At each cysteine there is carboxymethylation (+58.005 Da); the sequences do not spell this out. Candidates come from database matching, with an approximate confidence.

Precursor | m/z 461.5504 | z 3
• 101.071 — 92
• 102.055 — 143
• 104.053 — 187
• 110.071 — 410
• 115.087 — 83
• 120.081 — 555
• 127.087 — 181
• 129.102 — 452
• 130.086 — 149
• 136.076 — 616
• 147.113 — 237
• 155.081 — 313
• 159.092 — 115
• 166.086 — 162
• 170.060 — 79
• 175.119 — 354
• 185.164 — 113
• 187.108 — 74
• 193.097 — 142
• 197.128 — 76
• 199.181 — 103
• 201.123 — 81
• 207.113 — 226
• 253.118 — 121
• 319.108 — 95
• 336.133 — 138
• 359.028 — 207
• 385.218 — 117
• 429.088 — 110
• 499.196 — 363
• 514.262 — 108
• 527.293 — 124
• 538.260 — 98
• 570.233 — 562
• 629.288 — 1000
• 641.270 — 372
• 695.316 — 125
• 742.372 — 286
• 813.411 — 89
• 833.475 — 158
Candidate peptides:
  RLDEDLAAYCR 99%
Mods: only the fixed ones | Chemical formula: C57H91N17O21S | Theoretical neutral mass: 1381.6296 Da | Matched intensity: 49% | Bond coverage: 8 of 10 | Source protein: 2',3'-cyclic-nucleotide 3'-phosphodiesterase (CNP, A0A8I3X301) | Order taken from the database: R1-D3
Fragment annotation:
• 101.071 — 92 n/a
• 102.055 — 143 imm E
• 104.053 — 187 n/a
• 110.071 — 410 n/a
• 115.087 — 83 n/a
• 120.081 — 555 n/a
• 127.087 — 181 b2-NH3++
• 129.102 — 452 n/a
• 130.086 — 149 n/a
• 136.076 — 616 imm Y
• 147.113 — 237 n/a
• 155.081 — 313 n/a
• 159.092 — 115 n/a
• 166.086 — 162 n/a
• 170.060 — 79 n/a
• 175.119 — 354 y1
• 185.164 — 113 n/a
• 187.108 — 74 n/a
• 193.097 — 142 n/a
• 197.128 — 76 n/a
• 199.181 — 103 n/a
• 201.123 — 81 n/a
• 207.113 — 226 n/a
• 253.118 — 121 n/a
• 319.108 — 95 y2-NH3
• 336.133 — 138 y2
• 359.028 — 207 n/a
• 385.218 — 117 b3
• 429.088 — 110 n/a
• 499.196 — 363 y3
• 514.262 — 108 b4
• 527.293 — 124 n/a
• 538.260 — 98 n/a
• 570.233 — 562 y4
• 629.288 — 1000 b5
• 641.270 — 372 y5
• 695.316 — 125 n/a
• 742.372 — 286 b6
• 813.411 — 89 b7
• 833.475 — 158 n/a

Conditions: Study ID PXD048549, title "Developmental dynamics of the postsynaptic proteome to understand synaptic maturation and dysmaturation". Species listed for the study: Callithrix jacchus and Mus musculus. Experimental condition: health: normal; time: adult; extract: postsynaptic density fraction. Digestion: trypsin. Instrument used: Q Exactive HF-X. Fragmentation used: HCD.